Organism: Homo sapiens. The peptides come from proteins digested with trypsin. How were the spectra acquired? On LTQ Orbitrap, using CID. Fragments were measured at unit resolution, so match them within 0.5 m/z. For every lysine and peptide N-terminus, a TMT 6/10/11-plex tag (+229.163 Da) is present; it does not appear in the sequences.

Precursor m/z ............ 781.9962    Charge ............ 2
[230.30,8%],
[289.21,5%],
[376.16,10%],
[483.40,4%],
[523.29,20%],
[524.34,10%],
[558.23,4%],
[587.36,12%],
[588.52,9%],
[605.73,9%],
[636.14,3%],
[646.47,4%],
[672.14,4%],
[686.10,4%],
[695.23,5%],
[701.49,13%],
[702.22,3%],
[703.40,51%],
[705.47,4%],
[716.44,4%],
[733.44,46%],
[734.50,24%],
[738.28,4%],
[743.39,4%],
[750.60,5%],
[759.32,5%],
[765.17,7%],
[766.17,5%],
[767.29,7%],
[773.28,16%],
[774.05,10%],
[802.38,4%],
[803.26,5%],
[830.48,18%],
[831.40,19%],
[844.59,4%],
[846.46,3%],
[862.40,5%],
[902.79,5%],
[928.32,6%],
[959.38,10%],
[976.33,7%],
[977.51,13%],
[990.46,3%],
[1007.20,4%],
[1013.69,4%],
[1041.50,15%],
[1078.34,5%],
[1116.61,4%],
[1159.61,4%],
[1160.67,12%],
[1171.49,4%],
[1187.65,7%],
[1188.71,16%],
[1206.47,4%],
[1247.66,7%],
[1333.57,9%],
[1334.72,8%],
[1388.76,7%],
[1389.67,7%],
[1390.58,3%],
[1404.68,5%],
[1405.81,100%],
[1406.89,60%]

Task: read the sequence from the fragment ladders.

The uncharged mass of the precursor at m/z 781.9962 (2+) is 1561.978 Da.

y series, C-terminal end first, starting from the mass of water plus a proton (19.018):
y1 376.16: +357.14 = K(+229.16)
y2 523.29: +147.13 = F
y4 733.44: +210.15 = tentatively L/I + P, order unknown
y5 862.40: +128.96 = E
The whole peptide (MH+) lies 700.59 above the last y ion, matching tentatively K(+229.16) + N, after taking off the terminal +229.16, order unknown

The b ladder begins at 1.007 (a proton) and is read from the N-terminus:
b1 587.36: +586.35 = K(+229.16) with the terminal +229.16
b2 701.49: +114.13 = N
b3 830.48: +128.99 = E
b(n) 1187.65: +357.17 = a mass that would fit K(+229.16)
From the final b ion to the whole peptide (MH+ minus water): 357.32 = K(+229.16)

Putting the steps together: KNE[210.15]FK. This is not a full sequence.

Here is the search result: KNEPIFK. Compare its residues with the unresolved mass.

PI weighs 210.137, for the gap of 210.15.
The peptide's calculated mass is 1561.980 Da.

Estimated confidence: near certain
Labelled peaks:
376.16,y1
523.29,y2
587.36,b1
701.49,b2
716.44,y4-NH3
733.44,y4
734.50,y4 isotope
773.28,prec-H2O++
802.38,a3
830.48,b3
844.59,y5-H2O
862.40,y5
1187.65,b6